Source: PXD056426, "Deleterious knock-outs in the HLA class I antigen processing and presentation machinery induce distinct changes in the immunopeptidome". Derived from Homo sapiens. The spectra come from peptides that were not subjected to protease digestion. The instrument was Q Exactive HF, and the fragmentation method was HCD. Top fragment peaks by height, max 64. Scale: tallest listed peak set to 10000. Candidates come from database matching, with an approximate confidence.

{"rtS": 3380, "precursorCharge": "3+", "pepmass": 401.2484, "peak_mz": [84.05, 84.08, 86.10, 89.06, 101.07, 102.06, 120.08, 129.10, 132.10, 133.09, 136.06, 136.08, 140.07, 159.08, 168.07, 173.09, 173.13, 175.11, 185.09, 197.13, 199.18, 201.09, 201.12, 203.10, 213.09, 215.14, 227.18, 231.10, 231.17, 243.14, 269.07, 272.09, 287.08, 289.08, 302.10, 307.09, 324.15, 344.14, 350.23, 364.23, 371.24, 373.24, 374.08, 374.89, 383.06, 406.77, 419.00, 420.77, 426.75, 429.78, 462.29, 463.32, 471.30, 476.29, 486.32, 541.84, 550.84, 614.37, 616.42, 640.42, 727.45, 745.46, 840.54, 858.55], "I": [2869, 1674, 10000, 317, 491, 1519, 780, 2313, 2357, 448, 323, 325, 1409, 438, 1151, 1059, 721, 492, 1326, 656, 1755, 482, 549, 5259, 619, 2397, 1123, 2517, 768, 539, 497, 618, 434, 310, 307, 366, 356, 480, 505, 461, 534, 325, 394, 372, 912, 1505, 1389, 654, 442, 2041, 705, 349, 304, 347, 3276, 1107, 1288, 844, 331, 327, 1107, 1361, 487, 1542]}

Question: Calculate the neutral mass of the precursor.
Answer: With 1.00728 as the proton mass, (m/z − 1.00728) × 3 = 1200.723 Da.

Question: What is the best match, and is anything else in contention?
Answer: TEILERKTVL
How sure: 99%
Other contenders: none found

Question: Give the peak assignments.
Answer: 84.05 [immonium E-H2O], 84.08 [immonium K-NH3], 86.10 [immonium L/I], 102.06 [immonium E], 132.10 [y1], 173.13 [internal TV-CO], 199.18 [internal IL-CO], 201.12 [internal TV], 203.10 [a2], 213.09 [b2-H2O], 215.14 [internal EI-CO], 227.18 [internal IL], 231.10 [b2], 231.17 [y2], 243.14 [internal EI], 364.23 [y6-H2O++], 373.24 [y6++], 420.77 [y7-H2O++], 426.75 [b7-H2O++], 429.78 [y7++], 486.32 [y8++], 541.84 [y9-H2O++], 550.84 [y9++], 616.42 [y5], 727.45 [y6-H2O], 745.46 [y6], 840.54 [y7-H2O], 858.55 [y7]

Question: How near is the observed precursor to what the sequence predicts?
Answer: The deviation from the calculated m/z of 401.2432 is +12.9 ppm.

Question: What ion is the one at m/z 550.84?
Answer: m/z: 550.84 | Ion: y9++ | Description: the last 9 residues (EILERKTVL), charge 2+

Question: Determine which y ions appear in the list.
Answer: y1, y2, y5, y6, y7, y8 and y9.

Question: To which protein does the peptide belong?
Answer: Sperm-associated antigen 16 protein (SPAG16, Q8N0X2), residues 90 to 99.